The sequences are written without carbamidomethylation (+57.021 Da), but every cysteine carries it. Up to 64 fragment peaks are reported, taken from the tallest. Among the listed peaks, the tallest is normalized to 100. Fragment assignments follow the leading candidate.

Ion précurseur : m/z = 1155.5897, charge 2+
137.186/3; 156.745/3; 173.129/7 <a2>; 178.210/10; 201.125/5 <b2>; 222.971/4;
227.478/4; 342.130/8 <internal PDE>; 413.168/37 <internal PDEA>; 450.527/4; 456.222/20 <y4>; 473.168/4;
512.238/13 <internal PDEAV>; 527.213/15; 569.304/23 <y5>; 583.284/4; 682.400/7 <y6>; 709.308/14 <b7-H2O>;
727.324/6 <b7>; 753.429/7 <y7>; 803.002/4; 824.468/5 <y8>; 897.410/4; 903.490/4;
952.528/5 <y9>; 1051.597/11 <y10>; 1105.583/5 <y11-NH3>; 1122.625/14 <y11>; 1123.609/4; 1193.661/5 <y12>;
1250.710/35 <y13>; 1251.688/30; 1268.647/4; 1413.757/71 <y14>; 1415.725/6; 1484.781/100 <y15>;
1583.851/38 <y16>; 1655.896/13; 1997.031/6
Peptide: SINPDEAVAYGAAVQAAILHGDK - 99%
Chemical formula: C101H160N28O34; Mass error: -0.1 ppm; Explained intensity: 78%; Backbone bonds with an ion: 14 of 22; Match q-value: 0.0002; Neutral mass: 2309.165 Da

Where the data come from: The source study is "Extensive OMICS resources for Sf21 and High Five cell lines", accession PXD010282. Species listed for the study: Spodoptera frugiperda and Trichoplusia ni. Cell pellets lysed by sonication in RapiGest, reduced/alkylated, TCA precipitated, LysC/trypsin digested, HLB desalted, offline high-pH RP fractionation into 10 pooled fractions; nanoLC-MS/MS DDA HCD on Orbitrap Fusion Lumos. Sample conditions: strain: High Five; material: cells; extract: tryptic peptides, high pH reversed-phase prefractionated; method: MaxQuant Andromeda peak list, HCD FTMS. Cleavage enzyme: trypsin. Multiply charged fragments may be listed at their singly charged m/z, since the data were charge-deconvoluted.